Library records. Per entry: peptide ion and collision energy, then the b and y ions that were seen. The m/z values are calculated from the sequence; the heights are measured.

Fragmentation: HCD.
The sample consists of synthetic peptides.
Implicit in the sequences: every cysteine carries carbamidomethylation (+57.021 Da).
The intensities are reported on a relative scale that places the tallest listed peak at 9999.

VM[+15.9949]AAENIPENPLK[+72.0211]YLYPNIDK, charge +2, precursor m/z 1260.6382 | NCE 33
    147.113 <4687> <y1>
    247.111 <2820> <b2>
    318.148 <4960> <b3>
    389.185 <2702> <b4>
    489.267 <2754> <y4>
    586.320 <9999> <y5>
    632.271 <3669> <b6>
    745.355 <2783> <b7>
    749.383 <4899> <y6>

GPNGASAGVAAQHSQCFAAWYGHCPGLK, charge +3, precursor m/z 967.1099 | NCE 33
    147.113 <1123> <y1>
    155.081 <2744> <b2>
    269.124 <2010> <b3>
    326.146 <1730> <b4>
    397.183 <1033> <b5>
    414.271 <9999> <y4>
    555.252 <975> <b7>
    574.302 <3977> <y5>
    711.361 <1792> <y6>
    768.382 <4401> <y7>
    931.445 <3506> <y8>
    959.927 <1241> <y16^2>
    1059.475 <1444> <y18^2>
    1094.984 <3425> <b22^2>
    1094.994 <3425> <y19^2>
    1117.525 <3635> <y9>
    1118.534 <2383> <b13>
    1173.039 <2102> <y21^2>
    1188.562 <3930> <y10>
    1208.557 <2500> <y22^2>
    1252.073 <4353> <y23^2>
    1259.599 <2173> <y11>
    1287.592 <1171> <y24^2>
    1373.124 <1609> <y26^2>
    1406.667 <1627> <y12>
    1566.698 <1197> <y13>
    1782.798 <1614> <b19>

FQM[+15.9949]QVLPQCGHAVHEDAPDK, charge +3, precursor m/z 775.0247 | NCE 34
    147.113 <9999> <y1>
    276.134 <4235> <b2>
    359.193 <5063> <y3>
    430.230 <1745> <y4>
    545.257 <3137> <y5>
    674.299 <1780> <y6>
    910.427 <2315> <y8>
    1175.544 <2270> <y11>

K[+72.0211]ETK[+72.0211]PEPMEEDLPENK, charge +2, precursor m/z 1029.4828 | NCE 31
    147.113 <1730> <y1>
    261.156 <1113> <y2>
    330.166 <8095> <b2>
    390.198 <556> <y3>
    431.214 <5034> <b3>
    487.251 <9882> <y4>
    543.263 <447> <b8^2>
    600.335 <2060> <y5>
    601.274 <404> <y10^2>
    631.330 <2066> <b4>
    672.305 <711> <b10^2>
    714.322 <643> <y12^2>
    715.362 <900> <y6>
    728.383 <664> <b5>
    786.361 <525> <b12^2>
    814.380 <267> <y13^2>
    857.425 <1853> <b6>
    956.430 <481> <b15^2>
    973.447 <950> <y8>
    1201.541 <3215> <y10>
    1214.561 <153> <b9>
    1330.583 <493> <y11>
    1427.636 <9999> <y12>
    1458.630 <197> <b11>
    1571.714 <140> <b12>
    1627.752 <64> <y13>
    1728.800 <619> <y14>
    1797.810 <174> <b14>
    1911.853 <325> <b15>

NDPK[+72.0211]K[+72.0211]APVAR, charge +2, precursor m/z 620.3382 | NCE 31
    175.119 <832> <y1>
    230.077 <1294> <b2>
    246.156 <445> <y2>
    257.161 <10> <y5^2>
    327.130 <431> <b3>
    345.224 <173> <y3>
    357.219 <35> <y6^2>
    442.277 <2391> <y4>
    457.277 <417> <y7^2>
    505.803 <9999> <y8^2>
    513.314 <2815> <y5>
    527.246 <305> <b4>
    563.317 <193> <y9^2>
    713.430 <2885> <y6>
    727.362 <204> <b5>
    798.399 <202> <b6>
    895.452 <4> <b7>
    913.547 <912> <y7>
    994.520 <18> <b8>
    1010.599 <2929> <y8>

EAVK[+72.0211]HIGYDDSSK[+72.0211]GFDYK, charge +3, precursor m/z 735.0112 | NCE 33
    147.113 <4570> <y1>
    201.087 <1963> <b2>
    300.155 <435> <b3>
    310.176 <7070> <y2>
    415.208 <736> <y6^2>
    425.203 <2998> <y3>
    502.240 <879> <y8^2>
    572.271 <1009> <y4>
    629.293 <9999> <y5>
    637.330 <1308> <b5>
    750.414 <1009> <b6>
    829.409 <4526> <y6>
    916.441 <4311> <y7>
    1003.473 <2732> <y8>
    1118.500 <1138> <y9>
    1233.527 <998> <y10>
    1374.617 <1155> <b12>
    1453.612 <1682> <y12>

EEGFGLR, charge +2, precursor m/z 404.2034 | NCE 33
    175.119 <5839> <y1>
    246.650 <400> <y4^2>
    259.092 <306> <b2>
    288.203 <1150> <y2>
    316.114 <532> <b3>
    345.224 <9999> <y3>
    463.182 <2055> <b4>
    492.293 <1094> <y4>
    549.314 <3938> <y5>

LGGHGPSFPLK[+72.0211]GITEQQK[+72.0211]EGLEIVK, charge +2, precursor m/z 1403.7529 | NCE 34
    147.113 <4040> <y1>
    171.113 <1449> <b2>
    246.181 <2494> <y2>
    359.265 <3039> <y3>
    365.193 <5580> <b4>
    422.215 <8822> <b5>
    488.308 <3620> <y4>
    606.299 <4445> <b7>
    658.413 <5468> <y6>
    753.368 <9999> <b8>
    787.456 <3034> <y7>
    963.505 <3999> <b10>
    987.572 <2447> <y8>
    1163.621 <7089> <b11>
    1220.642 <3064> <b12>
    1221.660 <2276> <y21^2>
    1243.689 <1808> <y10>
    1333.726 <2046> <b13>
    1643.885 <2446> <y14>

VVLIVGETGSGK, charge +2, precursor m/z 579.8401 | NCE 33
    147.113 <1633> <y1>
    199.144 <8520> <b2>
    204.134 <393> <y2>
    291.166 <933> <y3>
    312.228 <5253> <b3>
    348.188 <1841> <y4>
    367.688 <276> <y8^2>
    425.312 <857> <b4>
    449.235 <2734> <y5>
    578.278 <764> <y6>
    635.299 <7592> <y7>
    734.368 <9999> <y8>
    847.452 <4570> <y9>
    960.536 <5507> <y10>
    1059.604 <419> <y11>